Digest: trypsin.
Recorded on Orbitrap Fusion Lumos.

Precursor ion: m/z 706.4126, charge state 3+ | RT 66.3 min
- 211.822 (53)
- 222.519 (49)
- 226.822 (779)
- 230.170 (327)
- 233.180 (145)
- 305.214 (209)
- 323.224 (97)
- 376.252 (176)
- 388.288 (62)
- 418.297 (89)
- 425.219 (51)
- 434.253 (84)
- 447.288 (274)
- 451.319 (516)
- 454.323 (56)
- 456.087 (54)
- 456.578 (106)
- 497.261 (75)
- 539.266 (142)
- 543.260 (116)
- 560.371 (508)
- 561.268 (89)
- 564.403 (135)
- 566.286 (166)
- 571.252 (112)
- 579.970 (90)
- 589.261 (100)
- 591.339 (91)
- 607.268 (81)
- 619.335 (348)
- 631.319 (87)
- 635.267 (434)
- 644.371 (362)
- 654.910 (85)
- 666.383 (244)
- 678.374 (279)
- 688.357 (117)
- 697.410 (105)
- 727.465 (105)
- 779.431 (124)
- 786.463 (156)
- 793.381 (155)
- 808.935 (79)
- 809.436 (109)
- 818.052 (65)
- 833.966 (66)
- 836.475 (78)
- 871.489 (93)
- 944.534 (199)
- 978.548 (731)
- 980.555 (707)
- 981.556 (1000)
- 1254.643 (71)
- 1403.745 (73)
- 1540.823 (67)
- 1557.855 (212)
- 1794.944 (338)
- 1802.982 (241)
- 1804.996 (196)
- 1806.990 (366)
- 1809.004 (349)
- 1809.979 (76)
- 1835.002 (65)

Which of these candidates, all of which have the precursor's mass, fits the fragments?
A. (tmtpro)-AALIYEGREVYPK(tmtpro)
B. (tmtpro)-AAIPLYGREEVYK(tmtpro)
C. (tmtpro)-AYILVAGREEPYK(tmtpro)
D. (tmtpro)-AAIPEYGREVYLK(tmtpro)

D; (tmtpro)-AAIPEYGREVYLK(tmtpro).

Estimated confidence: 0.99
Fragment annotation: 451.319 (y1), 564.403 (y2), 727.465 (y3), 666.383 (y8^2), 1557.855 (y10), 779.431 (y10^2), 871.489 (y12^2), 376.252 (b1), 447.288 (b2), 560.371 (b3), 786.463 (b5), 833.966 (b12^2), 1540.823 (y10-NH3), 305.214 (tag ion)